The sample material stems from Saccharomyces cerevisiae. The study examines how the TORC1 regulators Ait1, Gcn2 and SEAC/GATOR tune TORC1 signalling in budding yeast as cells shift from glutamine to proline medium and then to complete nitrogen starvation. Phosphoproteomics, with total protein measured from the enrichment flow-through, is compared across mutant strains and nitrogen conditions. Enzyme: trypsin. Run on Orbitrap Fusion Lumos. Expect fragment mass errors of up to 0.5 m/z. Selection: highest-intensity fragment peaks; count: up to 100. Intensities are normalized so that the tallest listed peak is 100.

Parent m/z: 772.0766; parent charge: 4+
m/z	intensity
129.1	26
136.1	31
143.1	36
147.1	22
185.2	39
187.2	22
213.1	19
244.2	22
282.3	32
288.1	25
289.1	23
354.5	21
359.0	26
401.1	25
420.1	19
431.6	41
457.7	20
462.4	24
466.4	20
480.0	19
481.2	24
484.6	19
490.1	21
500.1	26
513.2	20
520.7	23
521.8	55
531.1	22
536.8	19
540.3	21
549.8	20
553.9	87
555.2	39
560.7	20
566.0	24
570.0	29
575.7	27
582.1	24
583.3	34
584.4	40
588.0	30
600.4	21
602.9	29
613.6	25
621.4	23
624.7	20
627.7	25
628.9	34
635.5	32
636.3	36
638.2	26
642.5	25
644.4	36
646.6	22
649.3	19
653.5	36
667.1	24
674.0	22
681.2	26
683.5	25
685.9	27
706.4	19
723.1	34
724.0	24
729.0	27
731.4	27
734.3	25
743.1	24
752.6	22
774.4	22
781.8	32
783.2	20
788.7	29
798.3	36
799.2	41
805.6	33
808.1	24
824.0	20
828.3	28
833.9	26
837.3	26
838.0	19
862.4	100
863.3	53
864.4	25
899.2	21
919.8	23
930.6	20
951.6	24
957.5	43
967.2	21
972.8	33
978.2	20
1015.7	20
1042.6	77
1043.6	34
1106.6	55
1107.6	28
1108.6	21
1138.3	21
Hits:
  S[Phospho]DEEHTFETADAGSSATYPM[Oxidation]QC[Carbamidomethyl]SALRK (0.80)
  SDEEHT[Phospho]FETADAGSSATYPM[Oxidation]QC[Carbamidomethyl]SALRK (0.10)
Protein match: Eukaryotic translation initiation factor 5A-1 (HYP2, P23301)
Position in protein: 2-28
Fragment ions (top candidate):
y_1-H2O: 129.1
immonium Y: 136.1
y_1: 147.1
b_2-H3PO4: 185.2
y_9^2: 553.9
y_10^2: 635.5
b_6-H3PO4: 681.2
y_6: 734.3
y_7: 862.4
y_7+i: 863.3
y_9: 1106.6
y_9+i: 1107.6
b_9-H2O: 1138.3